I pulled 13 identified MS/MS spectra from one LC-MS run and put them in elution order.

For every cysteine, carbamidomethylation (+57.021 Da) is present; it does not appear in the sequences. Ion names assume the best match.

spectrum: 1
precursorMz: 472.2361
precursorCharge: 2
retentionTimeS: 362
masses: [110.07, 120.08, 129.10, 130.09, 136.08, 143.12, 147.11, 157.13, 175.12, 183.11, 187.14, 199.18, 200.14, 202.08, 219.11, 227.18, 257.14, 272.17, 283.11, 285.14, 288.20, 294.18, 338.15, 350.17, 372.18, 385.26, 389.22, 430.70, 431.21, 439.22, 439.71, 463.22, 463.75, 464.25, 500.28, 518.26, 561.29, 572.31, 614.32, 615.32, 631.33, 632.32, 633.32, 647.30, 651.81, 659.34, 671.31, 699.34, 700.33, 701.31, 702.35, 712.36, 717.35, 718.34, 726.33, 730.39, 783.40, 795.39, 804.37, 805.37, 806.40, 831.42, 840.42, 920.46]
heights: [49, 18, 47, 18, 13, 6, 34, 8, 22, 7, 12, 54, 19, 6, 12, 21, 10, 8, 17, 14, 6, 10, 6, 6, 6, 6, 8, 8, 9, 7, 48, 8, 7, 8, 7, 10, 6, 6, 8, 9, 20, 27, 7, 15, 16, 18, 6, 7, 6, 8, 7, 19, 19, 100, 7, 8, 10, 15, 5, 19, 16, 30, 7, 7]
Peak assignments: y1 +K at 147.11; y6 at 572.31; y7 +S at 659.34; y8 +F at 806.40; b2 +HF at 285.14; b7 at 726.33; y1-H2O at 129.10; y1-NH3 at 130.09; y2-H2O at 200.14; a2 at 257.14; prec-H2O(2+) at 463.22; imm H at 110.07; imm F at 120.08
Leading candidate: HFSPADAAK 0.99
Further peaks fit a co-eluting peptide: LGSTHHAPDDIPR/3 at m/z 472.57, with y1 at 175.12; y2 at 272.17; y3 at 385.26; y4 at 500.28; y6 at 712.36; y7 at 783.40; y8 at 920.46

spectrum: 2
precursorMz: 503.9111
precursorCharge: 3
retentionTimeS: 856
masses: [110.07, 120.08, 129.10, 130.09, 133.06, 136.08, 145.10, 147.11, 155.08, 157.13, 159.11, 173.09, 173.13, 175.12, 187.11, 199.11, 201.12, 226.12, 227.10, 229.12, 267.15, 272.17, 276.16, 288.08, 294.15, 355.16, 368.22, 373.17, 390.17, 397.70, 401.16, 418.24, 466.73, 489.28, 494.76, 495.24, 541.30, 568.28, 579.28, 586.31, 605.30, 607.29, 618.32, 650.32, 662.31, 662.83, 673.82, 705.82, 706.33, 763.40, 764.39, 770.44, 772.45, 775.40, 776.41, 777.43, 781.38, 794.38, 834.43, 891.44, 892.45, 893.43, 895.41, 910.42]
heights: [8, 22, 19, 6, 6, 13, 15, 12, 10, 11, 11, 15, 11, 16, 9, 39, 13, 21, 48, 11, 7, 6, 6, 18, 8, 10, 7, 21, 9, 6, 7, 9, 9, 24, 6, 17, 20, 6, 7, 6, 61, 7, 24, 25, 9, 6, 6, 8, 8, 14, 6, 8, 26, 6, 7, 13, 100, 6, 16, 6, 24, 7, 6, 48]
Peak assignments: y1 +R at 175.12; y2 +P at 272.17; y7 at 772.45; y10(2+) +SEM[Oxidation] at 568.28; y12(2+) +GM at 662.31; y13(2+) +S at 705.82; b2 +VS at 187.11; b3-H2O at 226.12; a2 at 159.11; imm F at 120.08
Leading candidate: VSGMSEM[Oxidation]PGAFKPR 0.90
Further peaks fit a co-eluting peptide: ATALAIM[Oxidation]GDK/2 at m/z 503.77, with y1 at 147.11; b2 at 173.09; y5 at 579.28; y6 at 650.32; y7 at 763.40; y8 at 834.43

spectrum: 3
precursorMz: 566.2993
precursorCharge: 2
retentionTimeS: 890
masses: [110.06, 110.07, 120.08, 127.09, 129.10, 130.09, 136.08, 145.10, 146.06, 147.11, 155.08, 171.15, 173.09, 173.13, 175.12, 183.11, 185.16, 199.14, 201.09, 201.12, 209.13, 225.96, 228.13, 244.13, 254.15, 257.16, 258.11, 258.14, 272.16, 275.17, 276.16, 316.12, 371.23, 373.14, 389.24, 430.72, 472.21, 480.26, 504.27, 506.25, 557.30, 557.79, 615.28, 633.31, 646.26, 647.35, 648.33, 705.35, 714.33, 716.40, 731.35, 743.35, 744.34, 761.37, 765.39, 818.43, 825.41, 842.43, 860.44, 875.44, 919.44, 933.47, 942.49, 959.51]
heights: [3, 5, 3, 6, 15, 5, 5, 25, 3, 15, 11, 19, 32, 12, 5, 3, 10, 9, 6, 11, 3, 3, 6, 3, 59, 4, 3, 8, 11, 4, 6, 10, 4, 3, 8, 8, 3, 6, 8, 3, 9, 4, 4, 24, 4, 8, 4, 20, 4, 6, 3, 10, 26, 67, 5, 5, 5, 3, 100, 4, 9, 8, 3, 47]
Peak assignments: y1 +K at 147.11; y2 +E at 276.16; y3 +L at 389.24; y4 +D at 504.27; y5 +E at 633.31; y6 +Q at 761.37; y7 +V at 860.44; y7(2+) at 430.72; y8 +V at 959.51; y8(2+) at 480.26; b2 +AT at 173.09; b3 +V at 272.16; b4 +V at 371.23; b7 +QED at 743.35; y1-H2O at 129.10; y1-NH3 at 130.09; y2-H2O at 258.14; y6-NH3 at 744.34; y7-H2O at 842.43; y8-NH3 at 942.49; b2-H2O at 155.08; b3-H2O at 254.15; a2 at 145.10; prec-H2O(2+) at 557.30; prec-NH3(2+) at 557.79; internal VV-CO at 171.15; internal TV-CO at 173.13; internal TV-H2O at 183.11; internal VV at 199.14; internal TV at 201.12; internal VQ at 228.13; internal QE at 258.11; internal QED at 373.14; internal VQED at 472.21
Leading candidate: ATVVQEDLEK 0.99
Further peaks fit a co-eluting peptide: AEDIGSDALSR/2 at m/z 567.27, with y1 at 175.12; b2 at 201.09; b3 at 316.12; y6 at 648.33; y7 at 705.35; y8 at 818.43; y9 at 933.47

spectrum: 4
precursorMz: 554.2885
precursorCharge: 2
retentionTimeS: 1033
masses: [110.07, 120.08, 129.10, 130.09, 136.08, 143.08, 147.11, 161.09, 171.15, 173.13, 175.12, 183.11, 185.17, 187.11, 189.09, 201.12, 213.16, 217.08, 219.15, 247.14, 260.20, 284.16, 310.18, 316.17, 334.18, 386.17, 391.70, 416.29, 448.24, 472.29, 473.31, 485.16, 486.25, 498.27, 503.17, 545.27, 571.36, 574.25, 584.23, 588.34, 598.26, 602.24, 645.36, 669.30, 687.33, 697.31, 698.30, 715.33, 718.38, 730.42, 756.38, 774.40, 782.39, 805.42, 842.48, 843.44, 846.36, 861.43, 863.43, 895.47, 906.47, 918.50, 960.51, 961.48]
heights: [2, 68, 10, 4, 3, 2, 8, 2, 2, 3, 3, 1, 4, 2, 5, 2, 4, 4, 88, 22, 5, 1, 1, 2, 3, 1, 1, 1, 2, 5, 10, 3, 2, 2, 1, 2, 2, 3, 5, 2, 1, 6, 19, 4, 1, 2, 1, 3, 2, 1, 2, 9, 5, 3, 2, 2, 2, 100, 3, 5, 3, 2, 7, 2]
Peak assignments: y1 +K at 147.11; y2 +I at 260.20; y4 +GV at 416.29; y5 +G at 473.31; y6 +D at 588.34; y7 +G at 645.36; y8 +E at 774.40; y9 +S at 861.43; b2 +FV at 247.14; b3 +S at 334.18; y1-H2O at 129.10; y1-NH3 at 130.09; y8-H2O at 756.38; b3-H2O at 316.17; a2 at 219.15; internal VI-CO at 185.17; internal VS at 187.11; internal SE-CO at 189.09; internal VI at 213.16; internal SE at 217.08; imm F at 120.08
Leading candidate: FVSEGDGGVIK 0.99

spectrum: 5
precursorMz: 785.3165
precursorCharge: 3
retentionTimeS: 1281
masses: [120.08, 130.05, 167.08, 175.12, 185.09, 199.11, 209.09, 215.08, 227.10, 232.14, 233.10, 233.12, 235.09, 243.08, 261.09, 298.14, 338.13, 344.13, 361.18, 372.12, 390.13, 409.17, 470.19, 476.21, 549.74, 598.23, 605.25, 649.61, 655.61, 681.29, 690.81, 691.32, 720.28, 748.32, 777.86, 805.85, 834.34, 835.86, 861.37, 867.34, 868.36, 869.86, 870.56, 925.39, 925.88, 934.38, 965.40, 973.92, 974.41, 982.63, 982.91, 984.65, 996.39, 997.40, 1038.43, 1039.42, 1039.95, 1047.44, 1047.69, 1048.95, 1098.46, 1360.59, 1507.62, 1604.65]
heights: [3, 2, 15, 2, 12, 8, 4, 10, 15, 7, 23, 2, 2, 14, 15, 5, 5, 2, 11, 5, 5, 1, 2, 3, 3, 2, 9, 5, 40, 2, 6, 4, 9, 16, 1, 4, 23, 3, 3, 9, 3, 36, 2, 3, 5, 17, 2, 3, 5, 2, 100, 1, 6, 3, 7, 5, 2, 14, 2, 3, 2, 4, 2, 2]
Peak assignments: y1 +R at 175.12; y2 +G at 232.14; y3 +E at 361.18; y4 +D at 476.21; y5 +E at 605.25; y6 +D at 720.28; y7 +F at 867.34; y8 +E at 996.39; y11(2+) +REV at 690.81; y12(2+) +D at 748.32; y14(2+) +GD at 834.34; y15(2+) +A at 869.86; y16(2+) +E at 934.38; y17(2+) +P at 982.91; y17(3+) at 655.61; y18(2+) +E at 1047.44; b2 +EM at 261.09; b3 +E at 390.13; y16-H2O(2+) at 925.39; y16-NH3(2+) at 925.88; y17-NH3(2+) at 974.41; y18-H2O(2+) at 1038.43; b2-H2O at 243.08; b3-H2O at 372.12; a2 at 233.10; internal EP-CO at 199.11; internal EP-H2O at 209.09; internal EP at 227.10; internal PEA at 298.14; internal PEAGD at 470.19; imm F at 120.08
Leading candidate: EMEPEAGDDREVEFDEDEGR 0.99

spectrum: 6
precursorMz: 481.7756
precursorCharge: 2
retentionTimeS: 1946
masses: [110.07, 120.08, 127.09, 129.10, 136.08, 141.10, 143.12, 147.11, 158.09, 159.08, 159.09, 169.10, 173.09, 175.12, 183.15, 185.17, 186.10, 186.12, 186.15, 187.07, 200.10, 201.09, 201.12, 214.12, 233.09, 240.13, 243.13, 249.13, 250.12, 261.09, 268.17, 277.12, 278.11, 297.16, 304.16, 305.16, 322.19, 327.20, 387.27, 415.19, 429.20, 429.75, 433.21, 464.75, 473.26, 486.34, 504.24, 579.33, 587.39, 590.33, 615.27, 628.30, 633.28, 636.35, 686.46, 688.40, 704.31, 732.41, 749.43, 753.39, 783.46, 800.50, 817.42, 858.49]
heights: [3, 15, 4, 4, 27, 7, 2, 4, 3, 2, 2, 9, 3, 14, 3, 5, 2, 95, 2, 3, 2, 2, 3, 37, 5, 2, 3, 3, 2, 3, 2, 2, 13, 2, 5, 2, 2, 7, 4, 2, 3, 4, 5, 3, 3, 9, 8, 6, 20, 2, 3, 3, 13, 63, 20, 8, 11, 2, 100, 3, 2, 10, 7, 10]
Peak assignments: y1 +R at 175.12; y2 +F at 322.19; y5 +GTV at 579.33; y6 +G at 636.35; y7 +L at 749.43; b2 +NV at 214.12; b3 +L at 327.20; y1-NH3 at 158.09; y2-NH3 at 305.16; y7-NH3 at 732.41; a2 at 186.12; prec-NH3(2+) at 473.26; internal GT at 159.08; internal TV at 201.12; imm F at 120.08
Leading candidate: NVLGGTVFR 0.99

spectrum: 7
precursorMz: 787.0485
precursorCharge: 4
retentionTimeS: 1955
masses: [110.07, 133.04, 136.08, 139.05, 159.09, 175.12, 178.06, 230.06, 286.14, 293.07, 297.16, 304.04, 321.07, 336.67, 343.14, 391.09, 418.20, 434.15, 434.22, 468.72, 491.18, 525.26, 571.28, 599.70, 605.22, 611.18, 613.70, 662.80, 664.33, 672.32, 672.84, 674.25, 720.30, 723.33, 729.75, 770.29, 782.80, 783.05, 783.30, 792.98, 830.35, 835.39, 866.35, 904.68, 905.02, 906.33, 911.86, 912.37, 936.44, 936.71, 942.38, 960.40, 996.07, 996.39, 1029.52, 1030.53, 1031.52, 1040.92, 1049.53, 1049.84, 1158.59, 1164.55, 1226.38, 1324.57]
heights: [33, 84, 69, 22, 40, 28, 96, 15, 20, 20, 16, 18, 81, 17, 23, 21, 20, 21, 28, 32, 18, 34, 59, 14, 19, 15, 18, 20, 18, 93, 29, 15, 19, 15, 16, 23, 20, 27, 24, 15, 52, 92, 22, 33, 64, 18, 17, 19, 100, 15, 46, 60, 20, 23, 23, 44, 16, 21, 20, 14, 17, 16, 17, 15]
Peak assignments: y1 +R at 175.12; y3 +CV at 434.22; y4 +H at 571.28; y4(2+) at 286.14; y5 +T at 672.32; y5(2+) at 336.67; y6 +Y at 835.39; y6(2+) at 418.20; y7 +T at 936.44; y7(2+) at 468.72; y8 +L at 1049.53; y8(2+) at 525.26; y9 +D at 1164.55; y10 +C at 1324.57; y10(2+) at 662.80; y11(2+) +D at 720.30; y13(2+) +GY at 830.35; y15(2+) +PY at 960.40; y18(3+) +HCC at 792.98; y20(3+) +GY at 866.35; y21(3+) +D at 904.68; y22(3+) +L at 942.38; b2 +CC at 321.07; b3 +L at 434.15; b7 at 906.33; b9 +CC at 1226.38; b9(2+) at 613.70; y8-H2O at 1031.52; a1 at 133.04; a2 at 293.07; prec-NH3(4+) at 782.80; internal DCD at 391.09; imm H at 110.07; imm Y at 136.08; prec-NH3(4+) isotope at 783.05; prec-NH3(4+) 2nd isotope at 783.30; y21(3+) isotope at 905.02
Leading candidate: CCLDGYHCCPYGYDCDLTYTHCVR 0.99

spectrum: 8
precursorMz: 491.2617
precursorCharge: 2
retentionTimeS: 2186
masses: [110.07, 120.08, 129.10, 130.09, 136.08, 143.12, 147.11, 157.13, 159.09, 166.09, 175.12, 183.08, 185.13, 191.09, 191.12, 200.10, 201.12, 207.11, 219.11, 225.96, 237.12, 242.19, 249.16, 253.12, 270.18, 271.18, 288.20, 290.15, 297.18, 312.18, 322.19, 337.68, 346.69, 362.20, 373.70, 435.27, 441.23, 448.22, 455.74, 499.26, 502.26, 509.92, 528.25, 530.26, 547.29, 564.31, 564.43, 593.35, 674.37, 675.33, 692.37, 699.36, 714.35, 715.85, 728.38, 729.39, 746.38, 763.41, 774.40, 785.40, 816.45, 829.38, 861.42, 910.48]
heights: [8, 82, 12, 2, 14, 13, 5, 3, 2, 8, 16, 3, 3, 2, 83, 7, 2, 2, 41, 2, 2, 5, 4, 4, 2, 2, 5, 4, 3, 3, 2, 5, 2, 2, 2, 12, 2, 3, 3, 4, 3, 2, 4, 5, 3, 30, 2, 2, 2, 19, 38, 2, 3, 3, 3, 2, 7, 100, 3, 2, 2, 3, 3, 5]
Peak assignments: y1 +R at 175.12; y2 +L at 288.20; y3 +F at 435.27; y4 +E at 564.31; y5 +Q at 692.37; y5(2+) at 346.69; y6 +A at 763.41; y7 +F at 910.48; y7(2+) at 455.74; b2 +AF at 219.11; b3 +A at 290.15; y2-NH3 at 271.18; y4-NH3 at 547.29; y5-H2O at 674.37; y5-H2O(2+) at 337.68; y6-NH3 at 746.38; y6-NH3(2+) at 373.70; a2 at 191.12; internal AQ at 200.10; imm F at 120.08
Leading candidate: AFAQEFLR 0.99

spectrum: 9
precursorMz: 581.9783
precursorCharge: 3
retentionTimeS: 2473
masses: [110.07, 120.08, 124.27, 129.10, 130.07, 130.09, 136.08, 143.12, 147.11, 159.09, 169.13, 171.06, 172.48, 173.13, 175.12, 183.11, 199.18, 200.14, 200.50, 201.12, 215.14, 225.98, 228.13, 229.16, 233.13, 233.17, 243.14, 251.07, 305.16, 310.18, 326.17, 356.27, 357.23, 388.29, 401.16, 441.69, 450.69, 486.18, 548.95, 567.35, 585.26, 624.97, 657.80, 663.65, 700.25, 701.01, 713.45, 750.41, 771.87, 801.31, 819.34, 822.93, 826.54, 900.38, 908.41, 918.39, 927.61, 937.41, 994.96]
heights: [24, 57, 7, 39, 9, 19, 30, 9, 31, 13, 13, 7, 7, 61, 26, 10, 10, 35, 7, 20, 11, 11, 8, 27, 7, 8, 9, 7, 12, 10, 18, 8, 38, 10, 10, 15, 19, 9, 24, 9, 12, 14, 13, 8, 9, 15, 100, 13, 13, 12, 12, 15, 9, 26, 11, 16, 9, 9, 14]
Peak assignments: y1 +K at 147.11; y3 +LK at 388.29; y6 +PEV at 713.45; y6(2+) at 357.23; y7 +L at 826.54; y8 +T at 927.61; y15(2+) at 822.93; y15(3+) at 548.95; b6 at 585.26; b9 +MTT at 918.39; y1-H2O at 129.10; y1-NH3 at 130.09; b9-H2O at 900.38; a2 at 169.13; internal PEV at 326.17; internal PGSDE at 486.18; internal PEVLK at 567.35
Leading candidate: VPGSDEMTTLPEVLKK 0.90

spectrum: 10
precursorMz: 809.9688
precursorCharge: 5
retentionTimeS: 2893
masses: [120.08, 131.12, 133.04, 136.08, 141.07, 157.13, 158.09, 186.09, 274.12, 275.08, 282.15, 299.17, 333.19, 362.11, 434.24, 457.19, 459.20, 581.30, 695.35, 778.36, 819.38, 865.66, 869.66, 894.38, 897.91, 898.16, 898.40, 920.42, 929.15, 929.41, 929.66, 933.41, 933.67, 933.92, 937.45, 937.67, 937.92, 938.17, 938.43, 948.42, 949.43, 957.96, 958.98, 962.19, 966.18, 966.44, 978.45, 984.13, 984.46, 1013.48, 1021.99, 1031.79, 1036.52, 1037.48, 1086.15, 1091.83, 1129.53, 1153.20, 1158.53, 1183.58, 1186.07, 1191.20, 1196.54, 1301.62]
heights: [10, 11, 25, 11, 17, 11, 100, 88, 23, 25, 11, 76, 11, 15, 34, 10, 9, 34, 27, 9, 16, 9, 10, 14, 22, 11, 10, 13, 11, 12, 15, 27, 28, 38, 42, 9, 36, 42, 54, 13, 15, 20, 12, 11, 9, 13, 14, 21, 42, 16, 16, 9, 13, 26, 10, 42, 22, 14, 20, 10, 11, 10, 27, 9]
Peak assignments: y3 +SAR at 333.19; y4 +T at 434.24; y5 +F at 581.30; y6 +N at 695.35; y8 +QN at 937.45; y9 +V at 1036.52; y10 +F at 1183.58; y16(2+) at 957.96; y17(2+) +Q at 1021.99; y20(2+) +DNV at 1186.07; y25(3+) at 984.13; y26(3+) +C at 1037.48; y27(3+) +Y at 1091.83; y28(3+) +L at 1129.53; y29(3+) +S at 1158.53; y30(3+) +N at 1196.54; b2 +NA at 186.09; b3 +L at 299.17; b4 +C at 459.20; y8-NH3 at 920.42; y17-NH3(2+) at 1013.48; b3-NH3 at 282.15; a2 at 158.09; internal LC at 274.12; internal CN at 275.08; internal CNS at 362.11; imm F at 120.08; imm C(cam) at 133.04; imm Y at 136.08; y25(3+) isotope at 984.46
Leading candidate: NALCNSLYCPDHMVDNVQSEHLHQFVQNNFTSAR 0.99

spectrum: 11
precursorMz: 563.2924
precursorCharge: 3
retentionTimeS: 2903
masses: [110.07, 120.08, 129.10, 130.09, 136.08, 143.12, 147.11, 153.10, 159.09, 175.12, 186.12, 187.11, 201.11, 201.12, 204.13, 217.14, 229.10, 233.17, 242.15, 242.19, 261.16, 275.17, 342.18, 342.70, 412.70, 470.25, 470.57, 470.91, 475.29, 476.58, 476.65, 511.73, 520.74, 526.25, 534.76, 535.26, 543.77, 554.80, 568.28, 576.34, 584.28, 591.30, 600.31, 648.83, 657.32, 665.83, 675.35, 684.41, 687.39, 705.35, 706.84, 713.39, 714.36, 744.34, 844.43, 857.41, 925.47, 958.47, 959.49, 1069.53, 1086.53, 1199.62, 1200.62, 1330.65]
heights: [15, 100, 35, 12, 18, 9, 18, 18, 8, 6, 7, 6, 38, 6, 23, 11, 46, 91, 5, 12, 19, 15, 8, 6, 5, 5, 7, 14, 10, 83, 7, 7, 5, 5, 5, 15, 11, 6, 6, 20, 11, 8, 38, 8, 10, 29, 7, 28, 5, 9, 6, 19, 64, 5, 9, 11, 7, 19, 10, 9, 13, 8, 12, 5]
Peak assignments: y1 +K at 147.11; y2 +G at 204.13; y3 +A at 275.17; y5 +SL at 475.29; y6 +T at 576.34; y7 +H at 713.39; y9 +NM at 958.47; y10 +Q at 1086.53; y10(2+) at 543.77; y11 +I at 1199.62; y11(2+) at 600.31; y12 +M at 1330.65; y12(2+) at 665.83; y13(2+) +P at 714.36; y13(3+) at 476.58; b2 +LF at 261.16; b7 at 844.43; y1-H2O at 129.10; y1-NH3 at 130.09; y2-H2O at 186.12; y2-NH3 at 187.11; y10-NH3 at 1069.53; y10-H2O(2+) at 534.76; y10-NH3(2+) at 535.26; y11-H2O(2+) at 591.30; y12-NH3(2+) at 657.32; y13-H2O(2+) at 705.35; a2 at 233.17; internal PM-CO at 201.11; internal SL at 201.12; internal PM at 229.10; internal IQ at 242.15; internal PMI at 342.18; internal PMIQ at 470.25; internal PMIQN at 584.28; imm H at 110.07; imm F at 120.08; y11 isotope at 1200.62
Leading candidate: LFPMIQNMHTSLAGK 0.99

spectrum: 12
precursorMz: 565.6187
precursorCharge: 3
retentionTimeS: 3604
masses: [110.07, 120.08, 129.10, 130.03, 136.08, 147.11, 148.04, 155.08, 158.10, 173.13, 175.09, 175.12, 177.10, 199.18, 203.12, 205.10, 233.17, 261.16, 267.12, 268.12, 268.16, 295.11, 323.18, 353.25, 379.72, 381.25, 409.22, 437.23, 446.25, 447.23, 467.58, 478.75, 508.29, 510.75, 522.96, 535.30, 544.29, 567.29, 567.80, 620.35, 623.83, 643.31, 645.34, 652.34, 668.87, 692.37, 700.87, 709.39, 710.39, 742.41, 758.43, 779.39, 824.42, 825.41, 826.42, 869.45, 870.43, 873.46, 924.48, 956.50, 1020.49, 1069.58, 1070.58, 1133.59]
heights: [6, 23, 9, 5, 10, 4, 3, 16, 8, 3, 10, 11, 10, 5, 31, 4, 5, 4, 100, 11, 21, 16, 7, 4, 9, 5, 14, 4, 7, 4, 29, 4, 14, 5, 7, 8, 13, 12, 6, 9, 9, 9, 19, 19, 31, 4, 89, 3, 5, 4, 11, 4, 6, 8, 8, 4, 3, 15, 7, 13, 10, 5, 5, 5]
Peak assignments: y1 +R at 175.12; y3 +YA at 409.22; y4 +V at 508.29; y5 +H at 645.34; y5(2+) at 323.18; y6 +L at 758.43; y6(2+) at 379.72; y7 +D at 873.46; y7(2+) at 437.23; y8 +M[Oxidation] at 1020.49; y8(2+) at 510.75; y9 +L at 1133.59; y9(2+) at 567.29; y10(2+) +L at 623.83; y11(2+) +G at 652.34; y12(2+) +P at 700.87; y12(3+) at 467.58; b2 +M[Oxidation]F at 295.11; y8-CH4SO at 956.50; y8-CH4SO(2+) at 478.75; y9-CH4SO at 1069.58; y9-CH4SO(2+) at 535.30; y11-CH4SO(2+) at 620.35; y12-CH4SO(2+) at 668.87; a2 at 267.12; prec-CH4SO(3+) at 544.29; internal PG at 155.08; internal PGL at 268.16; internal PGLL at 381.25; internal PGLLM[Oxidation]D at 643.31; imm H at 110.07; imm F at 120.08; imm Y at 136.08; y9-CH4SO isotope at 1070.58
Leading candidate: M[Oxidation]FPGLLM[Oxidation]DLHVYAR 0.99

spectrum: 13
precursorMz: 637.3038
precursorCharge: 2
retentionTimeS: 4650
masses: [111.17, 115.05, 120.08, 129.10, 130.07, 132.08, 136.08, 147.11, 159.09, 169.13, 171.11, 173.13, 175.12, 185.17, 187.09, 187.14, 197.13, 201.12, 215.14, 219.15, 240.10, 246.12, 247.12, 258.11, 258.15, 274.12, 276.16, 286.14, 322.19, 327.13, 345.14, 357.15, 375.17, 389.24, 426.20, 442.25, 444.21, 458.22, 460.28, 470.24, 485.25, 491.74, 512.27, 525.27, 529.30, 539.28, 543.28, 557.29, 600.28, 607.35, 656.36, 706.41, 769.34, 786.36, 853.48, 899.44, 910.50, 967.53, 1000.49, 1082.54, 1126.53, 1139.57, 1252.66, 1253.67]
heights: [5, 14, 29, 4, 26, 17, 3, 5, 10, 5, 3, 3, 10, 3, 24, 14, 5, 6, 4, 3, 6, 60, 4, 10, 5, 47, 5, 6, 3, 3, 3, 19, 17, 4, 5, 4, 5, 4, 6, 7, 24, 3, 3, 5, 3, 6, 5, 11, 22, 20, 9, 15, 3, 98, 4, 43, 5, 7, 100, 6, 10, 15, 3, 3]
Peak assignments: y1 +R at 175.12; y2 +F at 322.19; y3 +Y at 485.25; y4 +D at 600.28; y5 +W at 786.36; y6 +I at 899.44; y7 +T at 1000.49; b2 +SW at 274.12; b3 +T at 375.17; y5-NH3 at 769.34; y7-H2O(2+) at 491.74; b3-H2O at 357.15; b4-H2O at 470.24; a2 at 246.12; internal TI-CO at 187.14; internal TI-H2O at 197.13; internal TI at 215.14; imm F at 120.08; imm Y at 136.08; imm W at 159.09
Leading candidate: SWTIWDYFR 0.99
Further peaks fit a co-eluting peptide: LSAGEVVIGDGGFVFALEK/3 at m/z 636.68, with y1 at 147.11; b2 at 201.12; y2 at 276.16; y3 at 389.24; b5 at 458.22; y4 at 460.28; b6 at 557.29; y5 at 607.35; b7 at 656.36; y6 at 706.41; y7 at 853.48; y8 at 910.50; y9 at 967.53; y11 at 1139.57; y12 at 1252.66

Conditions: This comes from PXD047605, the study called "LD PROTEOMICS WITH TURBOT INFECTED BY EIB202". The sample material stems from Scophthalmus maximus. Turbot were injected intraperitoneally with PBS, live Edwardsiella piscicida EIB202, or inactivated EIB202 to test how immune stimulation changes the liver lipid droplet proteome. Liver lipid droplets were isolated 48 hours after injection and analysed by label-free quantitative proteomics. The sample: material: liver lipid droplets; time: 48 hours post-injection; treatment: PBS injection (control). The peptides result from digestion with trypsin. Data were collected with HCD fragmentation on Q Exactive HF.